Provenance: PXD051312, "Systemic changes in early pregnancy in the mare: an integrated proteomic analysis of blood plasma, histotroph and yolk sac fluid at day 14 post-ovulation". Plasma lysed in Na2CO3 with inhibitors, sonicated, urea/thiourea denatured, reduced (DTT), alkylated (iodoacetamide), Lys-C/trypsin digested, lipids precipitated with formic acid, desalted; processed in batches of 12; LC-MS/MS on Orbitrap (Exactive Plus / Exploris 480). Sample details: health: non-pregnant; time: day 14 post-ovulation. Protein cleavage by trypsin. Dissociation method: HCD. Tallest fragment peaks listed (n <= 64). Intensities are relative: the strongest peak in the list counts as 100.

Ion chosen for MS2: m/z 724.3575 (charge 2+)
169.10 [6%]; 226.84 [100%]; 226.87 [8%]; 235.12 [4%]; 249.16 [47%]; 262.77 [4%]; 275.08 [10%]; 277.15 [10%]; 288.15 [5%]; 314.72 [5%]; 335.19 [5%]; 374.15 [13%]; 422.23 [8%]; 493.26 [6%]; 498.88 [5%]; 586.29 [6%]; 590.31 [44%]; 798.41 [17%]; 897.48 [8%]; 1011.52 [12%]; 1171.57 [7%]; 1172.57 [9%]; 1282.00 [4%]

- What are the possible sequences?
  {"YIC[Carbamidomethyl]NVAHPASSTK": 0.90}

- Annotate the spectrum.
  [(169.10, "internal PA"), (235.12, "internal HP"), (249.16, "a2"), (275.08, "internal C[Carbamidomethyl]N"), (277.15, "b2"), (335.19, "y3"), (374.15, "internal C[Carbamidomethyl]NV"), (422.23, "y4"), (493.26, "y5"), (586.29, "y11++"), (590.31, "y6"), (798.41, "y8"), (897.48, "y9"), (1011.52, "y10"), (1171.57, "y11"), (1172.57, "y11 iso1")]

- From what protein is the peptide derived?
  Ig-like domain-containing protein (H9GZT5), residues 177 to 189; number of other genes with the same peptide: 2.

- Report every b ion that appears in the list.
  b2.

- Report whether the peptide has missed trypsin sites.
  There are none.

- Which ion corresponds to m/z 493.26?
  It is y5 at m/z 493.26: the last 5 residues (ASSTK), charge 1+.